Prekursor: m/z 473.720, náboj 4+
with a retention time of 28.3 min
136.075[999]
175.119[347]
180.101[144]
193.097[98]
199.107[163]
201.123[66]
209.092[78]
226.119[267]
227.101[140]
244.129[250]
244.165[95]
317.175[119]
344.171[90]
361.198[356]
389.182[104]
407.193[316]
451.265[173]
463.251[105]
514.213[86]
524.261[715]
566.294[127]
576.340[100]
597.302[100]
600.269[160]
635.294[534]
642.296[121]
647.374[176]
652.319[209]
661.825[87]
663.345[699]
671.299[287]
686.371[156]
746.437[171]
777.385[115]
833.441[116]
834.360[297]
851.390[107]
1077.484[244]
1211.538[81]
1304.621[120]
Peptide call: DKYPDKSQDYQYWR [confident, 99%]
Molecular formula: C86H118N22O27
Calculated mass: 1890.8537 Da
Share of listed intensity explained: 56%
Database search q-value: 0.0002
From protein: ABC transporter domain-containing protein (SMACR_05099, A0A8S8ZWU8)
Organism: Sordaria macrospora
Residues whose order the peaks leave open: D1-K2, P4-D9
What each peak is: 136.075 imm. Y; 175.119 y1; 226.119 b2-H2O; 227.101 b2-NH3; 244.129 b2; 344.171 y2-NH3; 361.198 y2; 389.182 b3-H2O; 407.193 b3; 524.261 y3; 635.294 y4-NH3; 652.319 y4; 671.299 PDKSQD internal; 1077.484 b9

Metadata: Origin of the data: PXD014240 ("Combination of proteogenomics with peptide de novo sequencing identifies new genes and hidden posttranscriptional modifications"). Sample: Sordaria macrospora. Sample details: strain: R19027 (wild type); genotype: wild type; genome: PRJNA391581; material: mycelium; time: 7 days; medium: BMM liquid medium; method: trypsin digestion, pH 8. The peptides come from proteins digested with trypsin.